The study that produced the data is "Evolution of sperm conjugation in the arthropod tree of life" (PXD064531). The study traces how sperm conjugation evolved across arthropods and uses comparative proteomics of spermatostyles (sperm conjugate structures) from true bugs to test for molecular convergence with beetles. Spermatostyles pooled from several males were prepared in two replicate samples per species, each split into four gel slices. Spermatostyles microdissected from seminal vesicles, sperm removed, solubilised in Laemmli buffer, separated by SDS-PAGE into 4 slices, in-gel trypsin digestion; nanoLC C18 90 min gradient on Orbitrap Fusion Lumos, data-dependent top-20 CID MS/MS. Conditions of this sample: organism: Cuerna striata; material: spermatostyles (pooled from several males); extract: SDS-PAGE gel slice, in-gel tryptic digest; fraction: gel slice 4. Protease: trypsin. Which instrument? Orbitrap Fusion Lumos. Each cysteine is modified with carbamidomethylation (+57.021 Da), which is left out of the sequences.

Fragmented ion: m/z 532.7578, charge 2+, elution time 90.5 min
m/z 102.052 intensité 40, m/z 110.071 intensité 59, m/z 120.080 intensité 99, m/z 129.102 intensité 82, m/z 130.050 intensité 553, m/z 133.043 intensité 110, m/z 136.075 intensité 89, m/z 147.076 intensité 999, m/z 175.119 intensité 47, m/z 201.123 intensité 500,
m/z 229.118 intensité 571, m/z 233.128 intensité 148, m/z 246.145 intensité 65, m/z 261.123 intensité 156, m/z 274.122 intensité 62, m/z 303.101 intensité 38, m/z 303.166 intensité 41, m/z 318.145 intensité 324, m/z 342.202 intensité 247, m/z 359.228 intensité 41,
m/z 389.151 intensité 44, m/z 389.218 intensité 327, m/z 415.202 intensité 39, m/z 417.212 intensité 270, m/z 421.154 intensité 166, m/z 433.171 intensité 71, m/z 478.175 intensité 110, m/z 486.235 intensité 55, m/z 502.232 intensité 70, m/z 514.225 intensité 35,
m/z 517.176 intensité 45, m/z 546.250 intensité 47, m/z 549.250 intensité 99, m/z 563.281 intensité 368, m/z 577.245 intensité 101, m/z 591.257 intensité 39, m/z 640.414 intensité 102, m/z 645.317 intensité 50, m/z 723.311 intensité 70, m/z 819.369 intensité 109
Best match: DLLCPYGVQ - 99%
Formula: C47H73N11O15S
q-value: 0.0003
Neutral mass: 1063.501 Da
Termini: one end was not made by the enzyme
Residues the ladder does not order: D1-L2, P5-Y6
Peak identities: [(147.076, "y1"), (246.145, "y2"), (303.166, "y3"), (563.281, "y5"), (723.311, "y6"), (229.118, "b2"), (342.202, "b3"), (502.232, "b4"), (819.369, "b7"), (130.050, "y1-NH3"), (546.250, "y5-NH3"), (201.123, "a2"), (233.128, "internal PY-CO"), (261.123, "internal PY"), (274.122, "internal LC"), (318.145, "internal PYG"), (417.212, "internal PYGV"), (421.154, "internal CPY"), (478.175, "internal CPYG"), (133.043, "immonium C(cam)"), (136.075, "immonium Y")]